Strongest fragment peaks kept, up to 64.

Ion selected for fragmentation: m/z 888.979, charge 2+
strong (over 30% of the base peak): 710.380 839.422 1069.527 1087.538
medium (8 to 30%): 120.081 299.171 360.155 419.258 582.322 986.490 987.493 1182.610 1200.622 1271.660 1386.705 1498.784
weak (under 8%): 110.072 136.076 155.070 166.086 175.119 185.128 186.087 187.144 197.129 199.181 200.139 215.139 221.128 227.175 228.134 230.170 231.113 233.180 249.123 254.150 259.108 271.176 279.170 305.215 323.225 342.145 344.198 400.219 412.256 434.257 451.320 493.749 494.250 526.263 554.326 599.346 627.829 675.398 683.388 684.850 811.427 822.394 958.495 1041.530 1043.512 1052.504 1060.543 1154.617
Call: (+304.21)-NYQEFTLANIIF, 0.99
Mods: a TMTpro tag on the N-terminus
Formula: C78[13C]7H126N16[15N]2O23
Theoretical neutral mass: 1775.9419 Da
Matched intensity: 80%
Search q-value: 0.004
Observed mass: 1775.943 Da
Termini: one end was not made by the enzyme
Residues the ladder does not order: N9-I10
Ions assigned: y1 166.086; y2 279.170; b1 419.258; b2 582.322; b3 710.380; b4 839.422; b5 986.490; b6 1087.538; b7 1200.622; b8 1271.660; b10 1498.784; b4-NH3 822.394; b6-H2O 1069.527; b7-H2O 1182.610; a2 554.326; a4 811.427; a5 958.495; internal LA 185.128; internal AN 186.087; internal TL-CO 187.144; internal TL-H2O 197.129; internal II-CO 199.181; internal NI-CO 200.139; internal TL 215.139; internal FT-CO 221.128; internal II 227.175; internal NI 228.134; internal FT-H2O 231.113; internal FT 249.123; internal LAN 299.171; internal TLAN 400.219; internal LANI 412.256; imm. F 120.081; imm. Y 136.076; whole tag 305.215

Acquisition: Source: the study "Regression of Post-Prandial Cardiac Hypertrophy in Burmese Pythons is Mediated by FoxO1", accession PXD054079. The sample material stems from Python bivittatus. Sample details: material: heart ventricle tissue; mixed: pooled feeding timepoints (TMT multiplex). The digest was prepared with trypsin. The measurements were made on Q Exactive HF-X. These are deconvoluted peaks, so an ion of higher charge, the precursor included, can appear at its 1+ m/z.